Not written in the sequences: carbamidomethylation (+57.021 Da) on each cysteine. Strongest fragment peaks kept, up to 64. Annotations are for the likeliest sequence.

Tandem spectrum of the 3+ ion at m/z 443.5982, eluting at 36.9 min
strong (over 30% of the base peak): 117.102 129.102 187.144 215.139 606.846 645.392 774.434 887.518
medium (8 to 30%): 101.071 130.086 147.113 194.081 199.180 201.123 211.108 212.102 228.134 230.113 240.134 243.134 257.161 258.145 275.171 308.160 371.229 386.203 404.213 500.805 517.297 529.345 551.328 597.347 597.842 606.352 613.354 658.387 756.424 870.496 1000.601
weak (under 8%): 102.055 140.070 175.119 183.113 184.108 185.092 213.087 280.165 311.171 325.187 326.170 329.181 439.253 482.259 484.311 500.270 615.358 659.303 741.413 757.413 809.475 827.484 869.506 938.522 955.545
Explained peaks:
y_1: 147.113
y_2: 275.171
y_3: 404.213
y_4: 517.297
y_5: 645.392
y_6: 774.434
y_7: 887.518
y_8: 1000.601
y_8++: 500.805
y_9++: 551.328
y_10++: 615.358
b_2: 228.134
b_3: 329.181
y_1-H2O: 129.102
y_1-NH3: 130.086
y_2-H2O: 257.161
y_2-NH3: 258.145
y_3-H2O: 386.203
y_4-NH3: 500.270
y_6-H2O: 756.424
y_6-NH3: 757.413
y_7-H2O: 869.506
y_7-NH3: 870.496
y_10-H2O++: 606.352
y_10-NH3++: 606.846
b_2-NH3: 211.108
b_3-H2O: 311.171
TI-CO internal: 187.144
QT-H2O internal: 212.102
TI internal: 215.139
QT internal: 230.113
LE internal: 243.134
LEK internal: 371.229
ILEK internal: 484.311
imm Q: 101.071
imm E: 102.055
Candidate peptides:
- VQTILEKLEQK (confidence 0.99)
Modified residues: none; Elemental formula: C59H105N15O19; Precursor mass error: +1.2 ppm; Matched intensity: 74%; Backbone bonds with an ion: 10 of 10; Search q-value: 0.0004; Source protein: BAG family molecular chaperone regulator 3 (BAG3, O95817)

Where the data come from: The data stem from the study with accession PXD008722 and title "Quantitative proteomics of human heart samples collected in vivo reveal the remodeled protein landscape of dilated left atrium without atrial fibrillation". The sample comes from Homo sapiens. The sample: material: right atrium biopsy; clinical group: mitral valve regurgitation; fraction: 11. The digestion used trypsin. How were the spectra acquired? On Q Exactive, using HCD.